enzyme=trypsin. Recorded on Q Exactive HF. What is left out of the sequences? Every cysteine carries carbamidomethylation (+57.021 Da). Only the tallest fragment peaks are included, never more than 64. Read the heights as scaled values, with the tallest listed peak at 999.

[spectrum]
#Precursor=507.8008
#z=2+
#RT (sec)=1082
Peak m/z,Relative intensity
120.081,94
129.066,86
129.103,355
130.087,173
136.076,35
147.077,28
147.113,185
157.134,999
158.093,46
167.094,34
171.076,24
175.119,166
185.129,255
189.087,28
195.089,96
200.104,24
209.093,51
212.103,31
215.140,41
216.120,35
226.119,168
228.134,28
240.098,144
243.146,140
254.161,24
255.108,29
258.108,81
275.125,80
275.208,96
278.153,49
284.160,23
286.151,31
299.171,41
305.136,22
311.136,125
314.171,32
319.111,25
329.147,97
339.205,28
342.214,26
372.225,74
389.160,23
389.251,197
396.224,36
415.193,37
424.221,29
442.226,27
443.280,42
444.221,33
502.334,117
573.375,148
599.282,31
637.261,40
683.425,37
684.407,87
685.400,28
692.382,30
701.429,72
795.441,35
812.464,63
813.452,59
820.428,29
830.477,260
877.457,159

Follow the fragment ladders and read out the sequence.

Taking the precursor at m/z 507.8008 with its charge of 2+, we get a neutral mass of 1013.587 Da.

y series, reading in from the C-terminus, initial value water plus a proton (19.018):
y1 147.113: +128.095 = K
y2 275.208: +128.095 = K
y3 389.251: +114.043 = N
y4 502.334: +113.083 = L/I
y5 573.375: +71.041 = A
y6 701.429: +128.054 = Q
y7 830.477: +129.048 = E
From the final y ion to the whole peptide (MH+): 184.12 = a gap consistent with A + L/I

We read the b series from the N-terminus, starting from a proton (1.007):
b2 185.129: +184.122 = a gap consistent with A + L/I
b3 314.171: +129.042 = E
b4 442.226: +128.055 = Q

So far the sequence reads [184.122]EQALNKK, with masses in place of the unread parts. Read L as L or I.

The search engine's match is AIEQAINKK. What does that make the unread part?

Gap 184.122 -> AI (184.121)
Total: 1013.587 Da calculated, 1013.587 Da from the precursor.

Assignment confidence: 0.99
Peak identities:
mz,ion
157.134,a2
129.103,y1-18
830.477,y7
185.129,b2
389.251,y3
147.113,y1
130.087,y1-17
573.375,y5
240.098,int EQ-18
243.146,int NK
311.136,int EQA-18
502.334,y4
329.147,int EQA
275.208,y2
684.407,y6-17
258.108,int EQ
372.225,y3-17
701.429,y6
812.464,y7-18
813.452,y7-17
299.171,int AIN
314.171,b3
424.221,b4-18
228.134,int IN
442.226,b4
200.104,int QA